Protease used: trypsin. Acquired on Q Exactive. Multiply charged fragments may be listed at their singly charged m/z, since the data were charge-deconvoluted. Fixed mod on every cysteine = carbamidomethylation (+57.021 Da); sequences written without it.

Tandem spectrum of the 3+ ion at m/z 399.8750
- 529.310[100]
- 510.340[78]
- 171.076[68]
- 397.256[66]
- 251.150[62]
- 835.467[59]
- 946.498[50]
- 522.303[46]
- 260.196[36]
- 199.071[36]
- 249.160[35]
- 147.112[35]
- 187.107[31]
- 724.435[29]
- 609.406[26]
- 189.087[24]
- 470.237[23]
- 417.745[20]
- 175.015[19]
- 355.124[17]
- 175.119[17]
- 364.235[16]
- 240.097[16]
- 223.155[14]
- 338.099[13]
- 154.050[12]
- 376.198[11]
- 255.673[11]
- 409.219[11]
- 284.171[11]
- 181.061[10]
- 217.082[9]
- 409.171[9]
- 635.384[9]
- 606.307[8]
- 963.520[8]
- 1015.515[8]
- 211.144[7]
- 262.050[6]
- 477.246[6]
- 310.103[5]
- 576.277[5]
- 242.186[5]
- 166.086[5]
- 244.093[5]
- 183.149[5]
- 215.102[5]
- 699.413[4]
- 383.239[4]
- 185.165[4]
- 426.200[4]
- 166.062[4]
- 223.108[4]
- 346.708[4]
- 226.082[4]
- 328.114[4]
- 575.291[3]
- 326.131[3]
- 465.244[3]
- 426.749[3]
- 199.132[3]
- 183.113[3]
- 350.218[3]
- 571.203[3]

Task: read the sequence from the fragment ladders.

For the precursor at m/z 399.8750 in charge state 3+, the neutral mass is 1196.603 Da.

The y ladder begins at 19.018 (water plus a proton) and is read from the C-terminus:
y1 147.112: +128.094 = K
y2 260.196: +113.084 = L/I
y3 397.256: +137.060 = H
y4 510.340: +113.084 = L/I
y5 609.406: +99.066 = V
y6 724.435: +115.029 = D
Intact peptide (MH+) less the final y ion: 473.18 = a stretch that the mass alone does not identify

Putting the steps together: <gap 473.18>DVLHLK. This is not a full sequence. L = Leu or Ile.

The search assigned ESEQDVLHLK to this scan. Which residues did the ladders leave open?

473.18 Da is ESEQ, whose residues add up to 473.176.
Peptide mass: 1196.604 Da (calculated).

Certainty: very strong
Peak labels: 147.112 = y1, 189.087 = a2, 199.071 = b2-H2O, 199.132 = y3++, 217.082 = b2, 242.186 = y2-H2O, 255.673 = y4++, 260.196 = y2, 328.114 = b3-H2O, 350.218 = internal VLH, 364.235 = internal LHL, 397.256 = y3, 417.745 = y7-H2O++, 426.749 = y7++, 465.244 = internal DVLH, 510.340 = y4, 571.203 = b5-H2O, 609.406 = y5, 724.435 = y6, 835.467 = y7-NH3, 963.520 = y8-H2O